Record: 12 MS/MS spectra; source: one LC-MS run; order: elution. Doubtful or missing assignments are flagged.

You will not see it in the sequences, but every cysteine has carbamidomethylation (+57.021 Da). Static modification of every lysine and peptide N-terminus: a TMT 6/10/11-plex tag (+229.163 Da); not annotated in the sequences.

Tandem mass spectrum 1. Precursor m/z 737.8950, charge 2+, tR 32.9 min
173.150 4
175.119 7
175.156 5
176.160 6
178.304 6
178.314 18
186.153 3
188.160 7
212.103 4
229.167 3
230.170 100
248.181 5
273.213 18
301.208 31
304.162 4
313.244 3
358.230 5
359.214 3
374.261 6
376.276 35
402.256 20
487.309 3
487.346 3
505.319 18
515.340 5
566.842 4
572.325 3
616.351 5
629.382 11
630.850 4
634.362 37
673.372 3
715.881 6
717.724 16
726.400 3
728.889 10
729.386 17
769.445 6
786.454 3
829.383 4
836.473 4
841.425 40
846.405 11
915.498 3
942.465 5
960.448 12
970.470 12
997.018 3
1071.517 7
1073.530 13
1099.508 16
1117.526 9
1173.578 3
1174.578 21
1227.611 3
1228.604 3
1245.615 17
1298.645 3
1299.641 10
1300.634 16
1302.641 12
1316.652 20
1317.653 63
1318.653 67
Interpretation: ATLD[Dehydrated]NDEEK (highly likely)
Bond coverage: 7 of 8
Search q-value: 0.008
Protein: Chaperonin 60 subunit beta 1, chloroplastic (CPN60B1, P21240)
What each peak is:
ion	m/z
cleaved tag	230.17
a(1)	273.21
b(1)	301.21
a(2)	374.26
y(1)	376.28
b(2)	402.26
y(2)-H2O	487.31
a(3)	487.35
y(2)	505.32
b(3)	515.34
y(3)-H2O	616.35
y(3)	634.36
b(5)	726.40
prec-H2O 2+	728.89
prec-NH3 2+	729.39
b(6)	841.43
y(5)-NH3	846.41
y(6)	960.45
b(7)	970.47
a(8)	1071.52
y(7)	1073.53
b(8)	1099.51
y(8)	1174.58

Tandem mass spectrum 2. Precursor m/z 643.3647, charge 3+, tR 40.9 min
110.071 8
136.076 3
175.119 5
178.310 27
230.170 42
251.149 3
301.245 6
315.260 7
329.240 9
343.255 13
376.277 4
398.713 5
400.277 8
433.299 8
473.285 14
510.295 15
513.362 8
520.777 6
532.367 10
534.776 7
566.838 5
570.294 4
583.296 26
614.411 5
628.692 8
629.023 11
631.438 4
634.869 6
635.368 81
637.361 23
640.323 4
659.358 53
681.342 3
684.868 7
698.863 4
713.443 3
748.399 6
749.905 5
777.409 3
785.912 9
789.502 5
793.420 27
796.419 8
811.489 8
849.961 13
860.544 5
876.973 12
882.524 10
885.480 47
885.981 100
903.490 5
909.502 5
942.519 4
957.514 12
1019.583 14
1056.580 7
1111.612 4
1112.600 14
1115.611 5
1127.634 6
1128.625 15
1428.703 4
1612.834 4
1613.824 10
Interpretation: unknown

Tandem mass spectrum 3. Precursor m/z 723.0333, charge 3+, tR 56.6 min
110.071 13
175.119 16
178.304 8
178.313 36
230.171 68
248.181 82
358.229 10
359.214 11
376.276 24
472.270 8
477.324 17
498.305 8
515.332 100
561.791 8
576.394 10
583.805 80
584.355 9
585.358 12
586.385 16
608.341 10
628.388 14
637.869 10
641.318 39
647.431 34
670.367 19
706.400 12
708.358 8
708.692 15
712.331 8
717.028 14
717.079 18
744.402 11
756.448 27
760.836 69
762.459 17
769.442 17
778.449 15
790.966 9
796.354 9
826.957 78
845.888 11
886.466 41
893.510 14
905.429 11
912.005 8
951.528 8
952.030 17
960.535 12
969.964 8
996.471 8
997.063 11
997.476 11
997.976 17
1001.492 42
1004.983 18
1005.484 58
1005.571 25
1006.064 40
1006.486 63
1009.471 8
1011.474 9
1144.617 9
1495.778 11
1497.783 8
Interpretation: GANLWDDGSTHDAVTK + a sodium ion in place of a proton (+21.982 Da) (site open) (highly likely)
What each peak is:
ion	m/z
immonium H	110.07
cleaved tag	230.17
b(2)	358.23
y(1)	376.28
b(3)	472.27
y(2)	477.32
y(3)	576.39
b(4)	585.36
y(10) 2+	641.32
y(4)	647.43
prec-H2O 3+	717.03
b(12) 2+	760.84
y(5)	762.46
b(13) 2+	796.35
b(14) 2+	845.89
b(6)	886.47
y(14) 2+	905.43
y(9)	1144.62

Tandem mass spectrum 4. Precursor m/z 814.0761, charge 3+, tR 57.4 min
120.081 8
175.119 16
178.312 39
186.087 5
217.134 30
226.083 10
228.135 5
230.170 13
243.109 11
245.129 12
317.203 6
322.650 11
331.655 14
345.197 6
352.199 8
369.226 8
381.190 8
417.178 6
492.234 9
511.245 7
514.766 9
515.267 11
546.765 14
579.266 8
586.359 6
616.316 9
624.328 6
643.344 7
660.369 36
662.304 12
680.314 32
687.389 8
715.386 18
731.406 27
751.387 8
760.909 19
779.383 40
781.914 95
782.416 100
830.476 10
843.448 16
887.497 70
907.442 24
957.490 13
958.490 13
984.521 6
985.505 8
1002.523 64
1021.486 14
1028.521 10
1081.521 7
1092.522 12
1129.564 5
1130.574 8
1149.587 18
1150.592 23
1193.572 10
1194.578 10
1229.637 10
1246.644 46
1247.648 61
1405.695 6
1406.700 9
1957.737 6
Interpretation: DM[Oxidation]STVQNATPFN[Deamidated]GVAPSTTVR picked at isotope +1 (highly likely)
Bond coverage: 16 of 20
What each peak is:
ion	m/z
immonium F	120.08
y(1)	175.12
int. NA	186.09
int. PF-CO	217.13
int. VQ	228.14
cleaved tag	230.17
int. QN	243.11
int. PF	245.13
a(1)	317.20
b(1)	345.20
int. PFN[Deamidated]G	417.18
b(2)	492.23
b(3)-CH4SO	515.27
b(3)	579.27
b(4)-CH4SO	616.32
y(6)-NH3	643.34
y(6)	660.37
b(4)-H2O	662.30
b(4)	680.31
b(5)-CH4SO	715.39
y(7)	731.41
a(5)	751.39
b(5)	779.38
y(8)	830.48
b(6)-CH4SO	843.45
y(9)	887.50
b(6)	907.44
b(7)-CH4SO	957.49
b(7)-CH4SO isotope	958.49
y(10)-H2O	984.52
y(10)-NH3	985.51
y(10)	1002.52
b(7)	1021.49
b(8)-CH4SO	1028.52
b(8)	1092.52
b(9)-CH4SO	1129.56
b(9)-CH4SO isotope	1130.57
y(11)	1149.59
y(11) isotope	1150.59
b(9)	1193.57
b(9) isotope	1194.58
y(12)	1246.64
y(12) isotope	1247.65

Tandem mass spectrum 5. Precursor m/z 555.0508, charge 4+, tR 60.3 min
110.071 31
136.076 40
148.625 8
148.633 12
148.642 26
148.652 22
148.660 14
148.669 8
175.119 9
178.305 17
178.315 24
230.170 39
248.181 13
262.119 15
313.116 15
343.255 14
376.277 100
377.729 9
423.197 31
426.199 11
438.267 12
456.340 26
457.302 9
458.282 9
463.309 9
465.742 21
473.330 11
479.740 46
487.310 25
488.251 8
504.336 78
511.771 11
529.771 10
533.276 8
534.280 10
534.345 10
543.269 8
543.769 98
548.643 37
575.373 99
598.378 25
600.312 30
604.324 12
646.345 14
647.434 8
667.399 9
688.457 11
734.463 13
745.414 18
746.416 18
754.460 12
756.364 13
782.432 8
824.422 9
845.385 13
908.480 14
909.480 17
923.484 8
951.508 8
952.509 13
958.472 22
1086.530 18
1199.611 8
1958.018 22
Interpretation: AHM[Oxidation]MEIQIN[Deamidated]GGTIAQK (about even); alternatively AHMM[Oxidation]EIQIN[Deamidated]GGTIAQK (less likely)
The site of the modification is ambiguous.
What each peak is for the first candidate:
ion	m/z
immonium H	110.07
cleaved tag	230.17
y(1)	376.28
b(5) 2+	423.20
b(2)	438.27
b(6) 2+	479.74
y(2)-NH3	487.31
y(2)	504.34
b(7) 2+	543.77
y(3)	575.37
b(8) 2+	600.31
y(4)	688.46
b(12)-H2O 2+	756.36
b(5)	845.39
b(6)	958.47
b(7)	1086.53
b(8)	1199.61

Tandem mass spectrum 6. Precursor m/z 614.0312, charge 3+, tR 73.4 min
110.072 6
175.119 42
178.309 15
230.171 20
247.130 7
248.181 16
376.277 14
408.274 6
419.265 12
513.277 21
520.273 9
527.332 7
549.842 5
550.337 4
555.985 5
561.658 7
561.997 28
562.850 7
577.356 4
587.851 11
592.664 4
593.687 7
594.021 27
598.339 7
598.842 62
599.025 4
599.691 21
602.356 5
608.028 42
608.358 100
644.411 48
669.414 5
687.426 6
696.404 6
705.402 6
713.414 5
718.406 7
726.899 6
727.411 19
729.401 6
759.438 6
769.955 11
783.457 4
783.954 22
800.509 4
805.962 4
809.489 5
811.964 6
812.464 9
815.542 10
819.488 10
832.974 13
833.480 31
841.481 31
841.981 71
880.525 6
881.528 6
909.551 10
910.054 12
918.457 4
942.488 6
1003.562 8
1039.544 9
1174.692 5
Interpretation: KVEMLDGVTIVR and a sodium ion in place of a proton (+21.982 Da), position not fixed by the fragments (highly likely)
What each peak is:
ion	m/z
y(1)	175.12
cleaved tag	230.17
b(3) 2+	419.27
b(6) 2+	598.84
prec-H2O 3+	608.03
prec-NH3 3+	608.36
y(6)	644.41
b(9)-H2O 2+	718.41
b(9) 2+	727.41
y(7)	759.44
b(10) 2+	783.95
b(11) 2+	833.48
y(9)	1003.56

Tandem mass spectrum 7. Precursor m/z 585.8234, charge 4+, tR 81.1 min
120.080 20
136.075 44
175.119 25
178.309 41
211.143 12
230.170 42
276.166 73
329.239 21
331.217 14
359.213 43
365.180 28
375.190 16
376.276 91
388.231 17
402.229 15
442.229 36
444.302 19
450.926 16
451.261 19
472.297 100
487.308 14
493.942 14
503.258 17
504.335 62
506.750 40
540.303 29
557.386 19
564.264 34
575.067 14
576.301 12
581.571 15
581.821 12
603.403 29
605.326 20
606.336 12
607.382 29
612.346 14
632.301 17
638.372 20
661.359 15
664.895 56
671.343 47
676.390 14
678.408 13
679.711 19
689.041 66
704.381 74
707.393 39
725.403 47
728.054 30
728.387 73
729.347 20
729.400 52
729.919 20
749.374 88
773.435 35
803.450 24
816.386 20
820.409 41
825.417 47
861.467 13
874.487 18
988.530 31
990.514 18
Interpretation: ELLVGKDDELLETETR with a sodium ion in place of a proton (+21.982 Da); the site is not settled (about even)
What each peak is:
ion	m/z
y(1)	175.12
cleaved tag	230.17
y(2)	276.17
a(1)	331.22
b(1)	359.21
a(2)	444.30
b(2)	472.30
y(8) 2+	506.75
a(3)	557.39
y(9) 2+	564.26
prec-NH3 4+	581.57
prec-NH3 4+ isotope	581.82
b(7) 2+	607.38
y(15) 3+	661.36
b(8) 2+	664.90
y(12)-NH3 2+	820.41
y(7)	861.47

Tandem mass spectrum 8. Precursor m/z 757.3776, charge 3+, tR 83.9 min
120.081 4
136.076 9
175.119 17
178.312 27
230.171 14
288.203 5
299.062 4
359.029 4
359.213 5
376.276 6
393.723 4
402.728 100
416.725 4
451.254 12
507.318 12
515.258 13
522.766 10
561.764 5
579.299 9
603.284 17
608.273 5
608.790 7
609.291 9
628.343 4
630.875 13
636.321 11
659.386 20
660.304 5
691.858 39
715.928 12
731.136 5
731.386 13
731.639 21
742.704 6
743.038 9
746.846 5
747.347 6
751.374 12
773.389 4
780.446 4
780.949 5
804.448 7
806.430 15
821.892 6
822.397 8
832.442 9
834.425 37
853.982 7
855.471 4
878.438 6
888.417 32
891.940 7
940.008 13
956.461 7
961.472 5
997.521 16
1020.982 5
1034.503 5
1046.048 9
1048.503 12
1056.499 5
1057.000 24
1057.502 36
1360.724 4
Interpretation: unidentified

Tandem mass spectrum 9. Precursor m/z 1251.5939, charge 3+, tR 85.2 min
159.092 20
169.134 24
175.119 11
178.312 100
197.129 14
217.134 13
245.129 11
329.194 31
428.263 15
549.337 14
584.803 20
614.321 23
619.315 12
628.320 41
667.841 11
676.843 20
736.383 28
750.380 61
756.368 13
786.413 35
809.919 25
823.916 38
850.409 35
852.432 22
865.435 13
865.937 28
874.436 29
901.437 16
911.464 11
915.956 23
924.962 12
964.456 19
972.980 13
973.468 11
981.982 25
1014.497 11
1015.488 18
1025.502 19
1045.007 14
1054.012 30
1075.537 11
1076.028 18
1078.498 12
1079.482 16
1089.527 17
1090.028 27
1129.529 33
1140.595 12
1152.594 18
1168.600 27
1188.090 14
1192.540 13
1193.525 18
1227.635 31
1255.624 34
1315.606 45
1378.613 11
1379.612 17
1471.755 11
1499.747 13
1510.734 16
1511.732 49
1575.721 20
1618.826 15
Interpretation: YRPASSYNSPFFTTNSGAPVWNN[Deamidated]NSSM[Oxidation]TVGPR (about even); alternatively YRPASSYNSPFFTTNSGAPVWN[Deamidated]NNSSM[Oxidation]TVGPR (less likely); alternatively YRPASSYNSPFFTTNSGAPVWNNN[Deamidated]SSM[Oxidation]TVGPR (less likely)
The site of the modification is ambiguous.
What each peak is for the first candidate:
ion	m/z
immonium W	159.09
int. PV-CO	169.13
y(1)	175.12
int. PV	197.13
int. PF-CO	217.13
int. PF	245.13
y(3)	329.19
y(4)	428.26
b(2)	549.34
b(8) 2+	584.80
b(9)-H2O 2+	619.32
b(9) 2+	628.32
b(10)-H2O 2+	667.84
b(10) 2+	676.84
b(11) 2+	750.38
y(8)-CH4SO	786.41
b(12) 2+	823.92
y(8)	850.41
b(13)-H2O 2+	865.44
b(13) 2+	874.44
b(14)-H2O 2+	915.96
b(14) 2+	924.96
y(9)	964.46
b(15)-H2O 2+	972.98
b(15)-NH3 2+	973.47
b(15) 2+	981.98
y(10)-CH4SO	1015.49
b(16) 2+	1025.50
b(17)-H2O 2+	1045.01
b(17) 2+	1054.01
y(10)	1079.48
b(18) 2+	1089.53
b(18) 2+ isotope	1090.03
y(11)-CH4SO	1129.53
a(8)	1140.60
b(8)	1168.60
y(22)-NH3 2+	1192.54
y(11)	1193.53
a(9)	1227.64
b(9)	1255.62
y(12)-CH4SO	1315.61
y(12)	1379.61
a(11)	1471.76
b(11)	1499.75
y(14)-CH4SO	1511.73
y(14)	1575.72

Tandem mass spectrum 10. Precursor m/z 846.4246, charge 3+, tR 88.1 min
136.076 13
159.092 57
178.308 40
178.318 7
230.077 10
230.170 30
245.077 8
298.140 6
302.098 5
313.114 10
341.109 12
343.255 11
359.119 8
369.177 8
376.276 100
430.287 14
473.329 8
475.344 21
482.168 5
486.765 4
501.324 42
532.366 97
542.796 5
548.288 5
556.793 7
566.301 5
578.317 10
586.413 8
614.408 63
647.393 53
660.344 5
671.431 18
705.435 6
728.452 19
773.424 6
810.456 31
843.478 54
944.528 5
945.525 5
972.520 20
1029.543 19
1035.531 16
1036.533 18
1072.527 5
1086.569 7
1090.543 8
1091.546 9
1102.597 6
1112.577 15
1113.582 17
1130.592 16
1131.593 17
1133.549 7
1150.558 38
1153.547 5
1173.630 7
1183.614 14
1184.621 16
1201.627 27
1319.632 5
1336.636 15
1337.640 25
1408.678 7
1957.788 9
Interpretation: LSAIGGDEGTAWDD[Dehydrated]GAYDGVK (highly likely)
Bond coverage: 18 of 20
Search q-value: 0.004
What each peak is:
ion	m/z
immonium Y	136.08
immonium W	159.09
int. GGD	230.08
cleaved tag	230.17
int. DE	245.08
int. GDE	302.10
int. DD[Dehydrated]GA	341.11
b(1)	343.26
int. GGDE	359.12
y(1)	376.28
b(2)	430.29
a(3)	473.33
y(2)	475.34
b(3)	501.32
y(3)	532.37
a(4)	586.41
b(4)	614.41
y(4)	647.39
b(5)	671.43
b(6)	728.45
y(5)	810.46
b(7)	843.48
a(8)	944.53
a(8) isotope	945.53
b(8)	972.52
b(9)	1029.54
y(8)	1035.53
y(8) isotope	1036.53
a(10)	1102.60
b(10)-H2O	1112.58
b(10)-H2O isotope	1113.58
b(10)	1130.59
b(10) isotope	1131.59
y(9)	1150.56
a(11)	1173.63
b(11)-H2O	1183.61
b(11)-H2O isotope	1184.62
b(11)	1201.63
y(10)	1336.64
y(10) isotope	1337.64

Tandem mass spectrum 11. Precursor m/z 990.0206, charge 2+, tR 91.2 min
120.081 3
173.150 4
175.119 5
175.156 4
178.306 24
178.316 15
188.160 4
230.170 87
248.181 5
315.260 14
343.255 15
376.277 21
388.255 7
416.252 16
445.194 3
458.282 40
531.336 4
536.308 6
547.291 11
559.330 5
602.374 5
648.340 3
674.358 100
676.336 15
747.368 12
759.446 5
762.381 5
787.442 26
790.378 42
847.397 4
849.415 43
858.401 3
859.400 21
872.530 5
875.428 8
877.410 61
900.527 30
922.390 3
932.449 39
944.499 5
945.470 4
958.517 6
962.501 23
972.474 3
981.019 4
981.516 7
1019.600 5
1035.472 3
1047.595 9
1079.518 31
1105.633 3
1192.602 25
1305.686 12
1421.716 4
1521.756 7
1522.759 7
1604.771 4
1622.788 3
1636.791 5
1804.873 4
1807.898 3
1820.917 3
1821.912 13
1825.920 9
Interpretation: LDTDILFGQN[Ammonia-loss]GGCK (more likely than not)
What each peak is:
ion	m/z
immonium F	120.08
cleaved tag	230.17
a(1)	315.26
b(1)	343.26
y(1)	376.28
int. DTDI	445.19
b(2)	458.28
a(3)	531.34
y(2)	536.31
b(3)	559.33
b(4)	674.36
y(5)	747.37
a(5)	759.45
b(5)	787.44
y(6)-NH3	858.40
a(6)	872.53
y(6)	875.43
b(6)	900.53
y(7)	932.45
prec-H2O 2+	981.02
prec-NH3 2+	981.52
a(7)	1019.60
b(7)	1047.60
y(8)	1079.52
y(9)	1192.60
y(10)	1305.69
y(12)	1521.76
y(12) isotope	1522.76
y(13)	1636.79

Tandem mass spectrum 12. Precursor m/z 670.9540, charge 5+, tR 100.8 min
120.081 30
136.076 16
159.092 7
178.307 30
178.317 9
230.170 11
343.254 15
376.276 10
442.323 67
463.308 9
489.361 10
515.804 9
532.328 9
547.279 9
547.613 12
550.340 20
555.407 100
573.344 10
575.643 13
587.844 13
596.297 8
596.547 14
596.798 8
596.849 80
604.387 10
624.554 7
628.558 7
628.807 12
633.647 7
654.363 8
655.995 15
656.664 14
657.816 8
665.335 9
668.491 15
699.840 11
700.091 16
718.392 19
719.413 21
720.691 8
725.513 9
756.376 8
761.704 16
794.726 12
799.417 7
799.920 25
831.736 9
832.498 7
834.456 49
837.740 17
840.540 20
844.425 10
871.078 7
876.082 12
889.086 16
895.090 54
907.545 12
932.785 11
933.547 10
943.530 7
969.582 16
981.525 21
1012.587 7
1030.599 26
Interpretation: unidentified

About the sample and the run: The sample originates from Arabidopsis thaliana. Sample details: strain: Col-4; material: seedlings; genotype: wild type; medium: half-strength Murashige and Skoog, 1% sucrose, agar; fraction: 5. Digest: trypsin. The instrument was Orbitrap Fusion Lumos, and the fragmentation method was HCD.